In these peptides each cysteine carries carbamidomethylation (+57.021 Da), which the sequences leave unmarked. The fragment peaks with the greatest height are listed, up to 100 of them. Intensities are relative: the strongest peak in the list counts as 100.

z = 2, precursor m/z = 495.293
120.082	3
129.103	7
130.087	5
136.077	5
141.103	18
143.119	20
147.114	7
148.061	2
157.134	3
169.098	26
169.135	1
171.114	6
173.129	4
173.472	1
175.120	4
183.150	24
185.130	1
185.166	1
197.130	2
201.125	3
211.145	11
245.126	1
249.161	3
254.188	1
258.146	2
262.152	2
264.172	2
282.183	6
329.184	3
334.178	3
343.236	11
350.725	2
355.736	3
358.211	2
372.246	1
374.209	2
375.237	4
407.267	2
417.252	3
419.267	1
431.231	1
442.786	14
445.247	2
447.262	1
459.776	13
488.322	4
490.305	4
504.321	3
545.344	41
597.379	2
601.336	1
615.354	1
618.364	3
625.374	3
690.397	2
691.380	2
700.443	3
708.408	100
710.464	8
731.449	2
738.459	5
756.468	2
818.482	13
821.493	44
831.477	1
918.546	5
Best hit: APIYGLISR
Match confidence: very strong
Formula: C46H76N12O12
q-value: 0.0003
Species: Kuenenia stuttgartiensis
Order not fixed by the main ion series: none
Fragment matches:
136.077,Y immonium
141.103,a2
143.119,internal GL-CO
169.098,b2
171.114,internal GL
173.129,internal IS-CO
175.120,y1
183.150,internal PI-CO
201.125,internal IS
211.145,internal PI
245.126,y2-NH3
254.188,a3
262.152,y2
264.172,b3-H2O
282.183,b3
334.178,internal IYG
358.211,y3-NH3
374.209,internal PIY
375.237,y3
417.252,a4
431.231,internal PIYG
445.247,b4
447.262,internal IYGL
459.776,y8++
488.322,y4
545.344,y5
615.354,b6
690.397,y6-H2O
691.380,y6-NH3
708.408,y6
821.493,y7
918.546,y8

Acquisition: The biological material was derived from Candidatus Kuenenia stuttgartensis. Experimental condition: run type: fraction series; strain: CSTR1; material: cell extract; extract: size exclusion fraction F3 (0.5 mL); fraction: F3. Cleaved with trypsin. Which instrument and fragmentation? Orbitrap Fusion and HCD.